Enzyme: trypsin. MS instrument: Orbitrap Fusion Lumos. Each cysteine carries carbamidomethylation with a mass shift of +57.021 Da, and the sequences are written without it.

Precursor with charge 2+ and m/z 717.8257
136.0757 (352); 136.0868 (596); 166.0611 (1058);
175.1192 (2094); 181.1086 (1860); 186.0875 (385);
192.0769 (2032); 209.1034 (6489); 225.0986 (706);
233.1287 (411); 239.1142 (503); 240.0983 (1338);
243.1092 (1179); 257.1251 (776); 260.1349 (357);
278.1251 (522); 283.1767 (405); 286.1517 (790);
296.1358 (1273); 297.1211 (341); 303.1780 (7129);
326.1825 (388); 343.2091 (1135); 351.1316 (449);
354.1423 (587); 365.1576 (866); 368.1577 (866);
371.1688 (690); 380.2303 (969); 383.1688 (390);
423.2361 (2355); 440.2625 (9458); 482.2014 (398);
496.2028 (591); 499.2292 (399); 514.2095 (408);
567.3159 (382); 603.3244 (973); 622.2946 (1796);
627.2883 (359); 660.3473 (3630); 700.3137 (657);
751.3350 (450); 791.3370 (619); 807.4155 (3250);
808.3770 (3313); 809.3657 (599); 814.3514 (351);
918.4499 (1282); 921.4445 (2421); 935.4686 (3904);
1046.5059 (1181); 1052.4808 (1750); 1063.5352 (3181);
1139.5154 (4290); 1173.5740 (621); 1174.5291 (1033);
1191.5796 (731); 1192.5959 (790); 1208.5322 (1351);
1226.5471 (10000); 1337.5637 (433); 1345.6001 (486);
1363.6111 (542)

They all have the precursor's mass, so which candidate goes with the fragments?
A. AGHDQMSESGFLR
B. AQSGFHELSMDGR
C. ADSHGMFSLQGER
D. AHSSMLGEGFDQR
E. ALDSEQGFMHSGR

AHSSMLGEGFDQR, candidate D. Ion matches (b and y): 2 for A, 2 for B, 2 for C, 14 for D and 2 for E.

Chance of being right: 0.99
Assigned peaks: 1226.5471 [y11], 303.1780 [y2], 209.1034 [b2], 1139.5154 [y10], 921.4445 [y8], 175.1192 [y1], 181.1086 [a2], 622.2946 [y5], 1052.4808 [y9], 1208.5322 [y11-H2O], 296.1358 [b3], 365.1576 [b4-H2O], 286.1517 [y2-NH3], 225.0986 [internal HS], 791.3370 [y7-NH3], 496.2028 [b5-H2O], 1363.6111 [y12], 278.1251 [b3-H2O], 1345.6001 [y12-H2O], 751.3350 [y6], 514.2095 [b5], 383.1688 [b4], 627.2883 [b6]